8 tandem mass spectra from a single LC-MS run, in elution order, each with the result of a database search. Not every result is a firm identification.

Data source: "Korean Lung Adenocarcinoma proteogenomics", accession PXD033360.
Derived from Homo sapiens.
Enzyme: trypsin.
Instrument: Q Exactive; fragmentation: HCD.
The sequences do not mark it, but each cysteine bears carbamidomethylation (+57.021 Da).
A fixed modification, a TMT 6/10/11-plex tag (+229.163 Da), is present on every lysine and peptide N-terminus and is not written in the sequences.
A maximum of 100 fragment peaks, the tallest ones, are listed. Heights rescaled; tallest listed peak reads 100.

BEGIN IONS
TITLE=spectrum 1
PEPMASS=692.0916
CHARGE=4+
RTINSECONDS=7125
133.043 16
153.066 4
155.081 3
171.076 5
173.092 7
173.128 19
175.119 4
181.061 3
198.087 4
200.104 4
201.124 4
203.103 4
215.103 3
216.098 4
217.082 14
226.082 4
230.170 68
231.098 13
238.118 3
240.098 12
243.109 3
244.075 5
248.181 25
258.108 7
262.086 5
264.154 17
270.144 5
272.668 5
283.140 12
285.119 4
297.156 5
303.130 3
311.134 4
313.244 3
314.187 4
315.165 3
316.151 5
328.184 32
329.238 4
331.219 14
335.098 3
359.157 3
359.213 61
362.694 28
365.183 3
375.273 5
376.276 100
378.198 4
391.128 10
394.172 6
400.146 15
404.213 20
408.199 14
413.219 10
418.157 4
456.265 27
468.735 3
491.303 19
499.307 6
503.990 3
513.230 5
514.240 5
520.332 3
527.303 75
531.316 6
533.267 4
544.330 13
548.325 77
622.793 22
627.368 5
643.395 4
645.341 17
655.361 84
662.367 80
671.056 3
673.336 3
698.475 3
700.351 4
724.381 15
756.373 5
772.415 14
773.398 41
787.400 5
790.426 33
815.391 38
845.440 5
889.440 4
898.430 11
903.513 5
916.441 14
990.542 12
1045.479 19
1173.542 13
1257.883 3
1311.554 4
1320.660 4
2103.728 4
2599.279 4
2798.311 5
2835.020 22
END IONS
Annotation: 376.276 y1, 491.303 y2, 548.325 y3, 662.367 y4, 790.426 y5, 903.513 y6, 990.542 y7, 1320.660 y10, 359.213 b1, 456.265 b2, 527.303 b3, 655.361 b4, 815.391 b5, 916.441 b6, 1045.479 b7, 1173.542 b8, 645.341 y4-NH3, 772.415 y5-H2O, 773.398 y5-NH3, 787.400 y13-H2O²⁺, 898.430 b6-H2O, 331.219 a1, 499.307 a3, 627.368 a4, 155.081 internal AT-H2O, 173.092 internal AT, 173.128 internal TV-CO, 198.087 internal TN-H2O, 200.104 internal AQ, 201.124 internal TV, 203.103 internal TE-CO, 215.103 internal VD, 216.098 internal TN, 217.082 internal DT, 231.098 internal TE, 240.098 internal EQ-H2O, 243.109 internal QN, 244.075 internal CT-H2O, 258.108 internal EQ, 262.086 internal CT, 285.119 internal TNS-H2O, 297.156 internal PAQ, 303.130 internal TNS, 315.165 internal NSL, 316.151 internal TVD, 359.157 internal TEQ, 391.128 internal CTE, 418.157 internal DTNS, 133.043 immonium C(cam), 230.170 whole tag
Putative peptide: EPAQCTEQATVDTNSLQNGDK with an M+1 precursor (0.99)
Species: Homo sapiens

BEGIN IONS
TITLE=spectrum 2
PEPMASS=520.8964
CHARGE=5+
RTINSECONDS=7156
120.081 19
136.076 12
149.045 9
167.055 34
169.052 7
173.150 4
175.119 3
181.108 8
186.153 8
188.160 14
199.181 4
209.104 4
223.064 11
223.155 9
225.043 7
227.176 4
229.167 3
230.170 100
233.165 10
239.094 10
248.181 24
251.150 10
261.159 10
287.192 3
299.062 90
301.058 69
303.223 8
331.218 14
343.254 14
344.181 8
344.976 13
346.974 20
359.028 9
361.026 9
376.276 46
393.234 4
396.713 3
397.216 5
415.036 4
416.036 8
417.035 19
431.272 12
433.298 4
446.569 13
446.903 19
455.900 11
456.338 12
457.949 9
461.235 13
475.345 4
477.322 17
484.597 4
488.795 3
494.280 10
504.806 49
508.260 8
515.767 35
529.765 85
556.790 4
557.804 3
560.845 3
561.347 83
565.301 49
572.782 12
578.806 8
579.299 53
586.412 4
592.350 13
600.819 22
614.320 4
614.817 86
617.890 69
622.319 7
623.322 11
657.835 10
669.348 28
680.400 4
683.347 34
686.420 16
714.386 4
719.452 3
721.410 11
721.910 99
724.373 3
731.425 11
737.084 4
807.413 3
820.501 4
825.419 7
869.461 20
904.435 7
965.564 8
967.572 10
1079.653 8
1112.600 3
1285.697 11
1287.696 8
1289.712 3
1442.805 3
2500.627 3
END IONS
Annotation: 376.276 y1, 477.322 y2, 592.350 y3, 431.272 y5²⁺, 504.806 y6²⁺, 561.347 y7²⁺, 617.890 y8²⁺, 686.420 y9²⁺, 457.949 y9³⁺, 393.234 b1, 579.299 b3, 396.713 b5²⁺, 461.235 b6²⁺, 529.765 b7²⁺, 614.817 b9²⁺, 683.347 b10²⁺, 455.900 b10³⁺, 1112.600 b17²⁺, 731.425 y4-NH3, 904.435 b6-NH3, 494.280 a2, 120.081 immonium F, 136.076 immonium Y, 230.170 whole tag, 397.216 b5²⁺ iso1
Putative peptide: YEGGREHVAHLLFLRDTK with an M+1 precursor (0.99)
Species: Homo sapiens

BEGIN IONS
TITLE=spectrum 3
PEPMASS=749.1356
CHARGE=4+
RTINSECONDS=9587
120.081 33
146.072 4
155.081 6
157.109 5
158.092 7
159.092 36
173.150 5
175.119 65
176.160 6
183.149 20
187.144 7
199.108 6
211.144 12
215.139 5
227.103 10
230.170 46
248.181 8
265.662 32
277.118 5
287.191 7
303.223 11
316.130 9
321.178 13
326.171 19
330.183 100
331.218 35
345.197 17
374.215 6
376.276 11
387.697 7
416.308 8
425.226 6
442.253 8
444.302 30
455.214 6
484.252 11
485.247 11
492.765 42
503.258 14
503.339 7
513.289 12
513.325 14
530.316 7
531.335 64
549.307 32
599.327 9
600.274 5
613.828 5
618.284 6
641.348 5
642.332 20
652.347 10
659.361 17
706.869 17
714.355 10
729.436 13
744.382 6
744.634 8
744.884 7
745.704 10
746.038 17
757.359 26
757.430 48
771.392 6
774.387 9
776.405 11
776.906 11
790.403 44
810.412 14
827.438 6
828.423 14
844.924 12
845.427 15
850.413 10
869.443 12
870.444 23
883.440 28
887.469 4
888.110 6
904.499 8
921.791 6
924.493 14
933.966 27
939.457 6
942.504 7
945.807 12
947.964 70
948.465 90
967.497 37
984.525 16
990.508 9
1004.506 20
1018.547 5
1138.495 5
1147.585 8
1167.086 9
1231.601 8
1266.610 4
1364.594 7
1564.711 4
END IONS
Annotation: 175.119 y1, 530.316 y4, 265.662 y4²⁺, 659.361 y5, 330.183 y5²⁺, 774.387 y6, 387.697 y6²⁺, 887.469 y7, 984.525 y8, 492.765 y8²⁺, 549.307 y9²⁺, 613.828 y10²⁺, 706.869 y11²⁺, 771.392 y12²⁺, 844.924 y13²⁺, 745.704 y17³⁺, 331.218 b1, 444.302 b2, 531.335 b3, 757.430 b5, 904.499 b6, 1018.547 b7, 1147.585 b8, 652.347 b9²⁺, 790.403 b11²⁺, 883.440 b12²⁺, 947.964 b13²⁺, 1004.506 b14²⁺, 1167.086 b17²⁺, 1231.601 b18²⁺, 157.109 y1-H2O, 158.092 y1-NH3, 442.253 y3-NH3, 513.289 y4-NH3, 641.348 y5-H2O, 642.332 y5-NH3, 321.178 y5-H2O²⁺, 757.359 y6-NH3, 870.444 y7-NH3, 967.497 y8-NH3, 484.252 y8-NH3²⁺, 513.325 b3-H2O, 939.457 b13-NH3²⁺, 303.223 a1, 416.308 a2, 503.339 a3, 729.436 a5, 744.382 parent-NH3⁴⁺, 183.149 internal LP-CO, 199.108 internal PE-CO, 211.144 internal LP, 227.103 internal PE, 277.118 internal EF, 316.130 internal EW, 326.171 internal PLD, 455.214 internal PLDE, 485.247 internal EAQR, 120.081 immonium F, 159.092 immonium W, 230.170 whole tag, 744.634 parent-NH3⁴⁺ iso1, 744.884 parent-NH3⁴⁺ iso2, 746.038 y17³⁺ iso1, 845.427 y13²⁺ iso1, 948.465 b13²⁺ iso1
Putative peptide: TLSPEFNERFEWELPLDEAQRR with an M+2 precursor (0.99)
Species: Homo sapiens

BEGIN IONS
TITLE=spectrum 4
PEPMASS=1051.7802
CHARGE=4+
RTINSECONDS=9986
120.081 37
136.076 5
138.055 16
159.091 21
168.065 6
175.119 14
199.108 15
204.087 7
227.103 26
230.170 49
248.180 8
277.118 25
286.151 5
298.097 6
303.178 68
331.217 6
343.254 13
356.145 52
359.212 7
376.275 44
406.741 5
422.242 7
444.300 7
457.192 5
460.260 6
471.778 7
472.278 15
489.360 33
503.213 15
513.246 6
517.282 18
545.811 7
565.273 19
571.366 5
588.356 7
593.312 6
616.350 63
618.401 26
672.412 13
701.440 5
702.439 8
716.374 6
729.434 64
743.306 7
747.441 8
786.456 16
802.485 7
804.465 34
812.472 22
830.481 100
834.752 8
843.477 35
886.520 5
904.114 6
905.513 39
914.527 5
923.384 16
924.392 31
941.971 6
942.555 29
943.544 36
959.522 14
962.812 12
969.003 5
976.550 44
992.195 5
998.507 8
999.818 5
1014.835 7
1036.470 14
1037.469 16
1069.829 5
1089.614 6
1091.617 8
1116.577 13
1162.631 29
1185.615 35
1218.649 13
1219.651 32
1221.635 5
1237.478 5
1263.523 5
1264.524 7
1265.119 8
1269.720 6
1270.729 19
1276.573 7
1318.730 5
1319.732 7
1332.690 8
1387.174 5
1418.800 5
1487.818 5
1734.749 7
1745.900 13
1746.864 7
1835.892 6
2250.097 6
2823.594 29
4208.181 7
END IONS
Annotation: 376.275 y1, 489.360 y2, 618.401 y3, 747.441 y4, 804.465 y5, 905.513 y6, 976.550 y7, 1162.631 y8, 359.212 b1, 460.260 b2, 517.282 b3, 616.350 b4, 729.434 b5, 830.481 b6, 1185.615 b9, 1332.690 b10, 941.971 b16²⁺, 998.507 b17²⁺, 1116.577 b19²⁺, 1265.119 b21²⁺, 786.456 y5-H2O, 959.522 y7-NH3, 812.472 b6-H2O, 331.217 a1, 588.356 a4, 701.440 a5, 802.485 a6, 199.108 internal TP, 227.103 internal PE, 277.118 internal EF, 298.097 internal HC, 356.145 internal PEE, 457.192 internal TPEE, 503.213 internal PEEF, 513.246 internal PTWQ, 120.081 immonium F, 159.091 immonium W, 230.170 whole tag, 702.439 a5 iso1
Putative peptide: ETGVITPEEFVAAGDHLVHHCPTWQWATGEELK with an M+1 precursor (0.80); ETGVITPEEFVAAGDHLVHHCPTWQ[Deamidated]WATGEELK (0.20)
The extra dalton could be deamidation or an isotope peak.
Species: Homo sapiens

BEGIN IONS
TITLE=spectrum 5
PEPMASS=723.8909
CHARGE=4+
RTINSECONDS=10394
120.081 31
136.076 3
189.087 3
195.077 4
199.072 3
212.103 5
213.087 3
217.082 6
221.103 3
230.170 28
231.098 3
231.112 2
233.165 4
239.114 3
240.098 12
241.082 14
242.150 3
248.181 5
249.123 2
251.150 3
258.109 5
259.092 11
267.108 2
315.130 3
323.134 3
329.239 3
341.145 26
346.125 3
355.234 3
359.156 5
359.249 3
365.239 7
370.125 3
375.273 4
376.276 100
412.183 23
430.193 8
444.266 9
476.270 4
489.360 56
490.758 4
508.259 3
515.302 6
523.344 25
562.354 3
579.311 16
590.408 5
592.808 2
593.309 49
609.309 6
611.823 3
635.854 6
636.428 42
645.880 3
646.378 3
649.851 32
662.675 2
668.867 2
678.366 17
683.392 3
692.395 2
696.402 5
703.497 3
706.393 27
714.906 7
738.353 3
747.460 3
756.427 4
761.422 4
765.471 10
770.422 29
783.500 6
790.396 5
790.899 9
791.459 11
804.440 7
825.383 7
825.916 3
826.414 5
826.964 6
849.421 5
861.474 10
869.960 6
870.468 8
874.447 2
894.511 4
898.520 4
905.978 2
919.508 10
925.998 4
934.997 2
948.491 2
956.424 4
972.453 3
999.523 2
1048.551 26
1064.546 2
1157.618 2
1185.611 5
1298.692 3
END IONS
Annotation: 376.276 y1, 489.360 y2, 636.428 y3, 765.471 y4, 894.511 y5, 329.239 b1, 444.266 b2, 515.302 b3, 678.366 b4, 919.508 b6, 1048.551 b7, 1185.611 b8, 593.309 b8²⁺, 1298.692 b9, 649.851 b9²⁺, 706.393 b10²⁺, 770.422 b11²⁺, 826.964 b12²⁺, 934.997 b14²⁺, 999.523 b15²⁺, 359.249 y1-NH3, 747.460 y4-H2O, 761.422 b11-H2O²⁺, 861.474 b13-H2O²⁺, 925.998 b14-H2O²⁺, 1157.618 a8, 189.087 internal SE-CO, 199.072 internal SE-H2O, 217.082 internal SE, 231.098 internal EE-CO, 239.114 internal EH-CO, 240.098 internal QE-H2O, 241.082 internal EE-H2O, 242.150 internal IQ, 251.150 internal HL, 258.109 internal QE, 259.092 internal EE, 267.108 internal EH, 346.125 internal SEE, 355.234 internal LLQ, 120.081 immonium F, 136.076 immonium Y, 230.170 whole tag
Putative peptide: VDAYIQEHLLQISEEEEFLK with an M+1 precursor (0.99)
Species: Homo sapiens

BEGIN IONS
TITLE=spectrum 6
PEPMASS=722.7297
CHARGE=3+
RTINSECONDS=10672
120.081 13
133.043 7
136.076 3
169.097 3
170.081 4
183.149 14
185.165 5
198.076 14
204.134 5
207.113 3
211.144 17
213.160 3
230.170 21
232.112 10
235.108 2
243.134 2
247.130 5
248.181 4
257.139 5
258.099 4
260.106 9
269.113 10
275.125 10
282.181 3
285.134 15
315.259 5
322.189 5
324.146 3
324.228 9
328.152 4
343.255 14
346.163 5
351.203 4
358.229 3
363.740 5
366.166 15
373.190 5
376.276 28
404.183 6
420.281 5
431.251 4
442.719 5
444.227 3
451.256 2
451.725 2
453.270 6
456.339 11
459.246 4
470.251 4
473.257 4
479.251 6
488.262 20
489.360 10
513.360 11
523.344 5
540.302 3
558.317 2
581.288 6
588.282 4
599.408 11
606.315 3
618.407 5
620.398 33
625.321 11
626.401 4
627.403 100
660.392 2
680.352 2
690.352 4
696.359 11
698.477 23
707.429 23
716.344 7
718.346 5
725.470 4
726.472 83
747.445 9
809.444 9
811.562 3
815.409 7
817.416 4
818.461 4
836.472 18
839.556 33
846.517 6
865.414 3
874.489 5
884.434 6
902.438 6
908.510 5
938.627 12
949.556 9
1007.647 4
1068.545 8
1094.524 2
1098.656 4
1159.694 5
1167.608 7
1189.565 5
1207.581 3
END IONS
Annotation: 376.276 y1, 489.360 y2, 618.407 y3, 747.445 y4, 846.517 y5, 358.229 b1, 473.257 b2, 588.282 b3, 716.344 b4, 815.409 b5, 902.438 b6, 1207.581 b9, 884.434 b6-H2O, 1189.565 b9-H2O, 120.081 immonium F, 230.170 whole tag
Putative peptide: QN[Deamidated]DQVSFASLVEELK (0.75); Q[Deamidated]NDQVSFASLVEELK (0.15)
Same sequence; the site is what is uncertain.
Species: Homo sapiens

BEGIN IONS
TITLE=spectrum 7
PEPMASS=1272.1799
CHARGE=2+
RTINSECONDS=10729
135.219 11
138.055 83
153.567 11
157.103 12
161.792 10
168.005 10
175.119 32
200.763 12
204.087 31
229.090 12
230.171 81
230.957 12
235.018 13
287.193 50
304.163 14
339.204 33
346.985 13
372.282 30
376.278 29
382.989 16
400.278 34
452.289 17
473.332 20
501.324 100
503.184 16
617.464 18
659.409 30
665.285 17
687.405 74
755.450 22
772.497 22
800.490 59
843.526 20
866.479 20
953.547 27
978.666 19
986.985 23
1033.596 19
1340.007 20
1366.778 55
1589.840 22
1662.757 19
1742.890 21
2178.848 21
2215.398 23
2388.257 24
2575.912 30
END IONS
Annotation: 175.119 y1, 304.163 y2, 755.450 y6, 953.547 y8, 1366.778 y12, 287.193 b1, 400.278 b2, 501.324 b3, 687.405 b4, 800.490 b5, 372.282 a2, 473.332 a3, 659.409 a4, 772.497 a5, 339.204 internal PLQ, 452.289 internal PLQI, 230.171 whole tag
Putative peptide: GLTWLMEDTLQAPTPLQIER with an M+2 precursor (0.90); GLTWLMEDTLQ[Deamidated]APTPLQIER with an M+1 precursor (0.10)
The extra dalton could be deamidation or an isotope peak.
Species: Homo sapiens

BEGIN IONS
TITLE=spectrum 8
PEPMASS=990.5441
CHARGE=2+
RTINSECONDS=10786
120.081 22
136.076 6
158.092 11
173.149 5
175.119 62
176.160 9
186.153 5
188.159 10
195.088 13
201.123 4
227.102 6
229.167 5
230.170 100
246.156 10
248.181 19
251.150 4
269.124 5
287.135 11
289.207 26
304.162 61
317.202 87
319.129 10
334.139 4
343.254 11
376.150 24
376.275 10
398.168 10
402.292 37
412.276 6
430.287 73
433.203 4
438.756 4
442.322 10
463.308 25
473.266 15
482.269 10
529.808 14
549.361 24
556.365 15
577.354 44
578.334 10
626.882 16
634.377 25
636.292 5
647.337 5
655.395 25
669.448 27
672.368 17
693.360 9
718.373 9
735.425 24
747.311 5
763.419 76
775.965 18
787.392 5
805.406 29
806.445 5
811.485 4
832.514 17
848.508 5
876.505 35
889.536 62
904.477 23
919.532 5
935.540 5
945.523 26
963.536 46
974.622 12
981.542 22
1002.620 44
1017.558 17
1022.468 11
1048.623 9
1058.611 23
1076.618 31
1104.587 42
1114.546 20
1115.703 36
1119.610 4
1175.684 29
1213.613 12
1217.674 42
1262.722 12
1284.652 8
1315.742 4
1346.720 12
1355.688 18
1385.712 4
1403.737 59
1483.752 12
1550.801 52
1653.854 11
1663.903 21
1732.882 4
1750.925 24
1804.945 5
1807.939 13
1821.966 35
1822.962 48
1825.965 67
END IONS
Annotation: 175.119 y1, 304.162 y2, 433.203 y3, 647.337 y5, 718.373 y6, 805.406 y7, 904.477 y8, 1017.558 y9, 1104.587 y10, 1217.674 y11, 1346.720 y12, 1403.737 y13, 1550.801 y14, 1663.903 y15, 317.202 b1, 430.287 b2, 577.354 b3, 634.377 b4, 763.419 b5, 876.505 b6, 963.536 b7, 1076.618 b8, 1175.684 b9, 1262.722 b10, 158.092 y1-NH3, 287.135 y2-NH3, 787.392 y7-H2O, 693.360 y13-H2O²⁺, 412.276 b2-H2O, 945.523 b7-H2O, 1058.611 b8-H2O, 1315.742 b11-H2O, 289.207 a1, 402.292 a2, 549.361 a3, 735.425 a5, 848.508 a6, 935.540 a7, 1048.623 a8, 981.542 parent-H2O²⁺, 201.123 internal LS, 334.139 internal FGE, 120.081 immonium F, 230.170 whole tag
Putative peptide: SLFGELSLVSATLEER (0.99)
Species: Homo sapiens